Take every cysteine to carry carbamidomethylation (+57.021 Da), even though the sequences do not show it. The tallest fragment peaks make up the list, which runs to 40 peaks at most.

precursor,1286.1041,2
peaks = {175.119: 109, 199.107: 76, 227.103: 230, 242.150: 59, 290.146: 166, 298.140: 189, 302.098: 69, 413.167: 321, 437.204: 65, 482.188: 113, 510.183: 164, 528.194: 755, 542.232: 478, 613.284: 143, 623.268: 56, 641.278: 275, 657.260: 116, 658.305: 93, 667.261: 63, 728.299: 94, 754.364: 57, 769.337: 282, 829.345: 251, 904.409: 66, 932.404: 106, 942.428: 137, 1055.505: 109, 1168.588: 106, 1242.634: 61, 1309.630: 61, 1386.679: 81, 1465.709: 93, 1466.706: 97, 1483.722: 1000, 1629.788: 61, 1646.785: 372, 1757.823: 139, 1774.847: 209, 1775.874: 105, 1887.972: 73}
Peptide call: (carb)-LPEADDIQYPSMLLLTADHDDR (very strong)
Chemical formula: C110H171N29O40S
Matched intensity: 79%
Taxon: Homo sapiens
Residues whose order the peaks leave open: L1-I7, S11-M12, H19-D20
Labelled peaks: 175.119 = y1, 199.107 = PE-CO internal, 227.103 = PE internal, 242.150 = IQ internal, 290.146 = y2, 298.140 = PEA internal, 302.098 = ADD internal, 413.167 = PEAD internal, 528.194 = PEADD internal, 542.232 = y4, 641.278 = PEADDI internal, 657.260 = y5, 728.299 = y6, 829.345 = y7, 942.428 = y8, 1055.505 = y9, 1168.588 = y10, 1386.679 = y12, 1465.709 = y13-H2O, 1466.706 = y13-NH3, 1483.722 = y13, 1629.788 = b14, 1646.785 = y14, 1757.823 = y15-NH3, 1774.847 = y15

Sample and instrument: Sample origin: Homo sapiens. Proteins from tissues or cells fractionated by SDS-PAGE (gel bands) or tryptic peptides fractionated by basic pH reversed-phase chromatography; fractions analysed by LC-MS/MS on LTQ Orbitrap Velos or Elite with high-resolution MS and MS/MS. The proteins had been digested by trypsin. Fragmentation technique: HCD.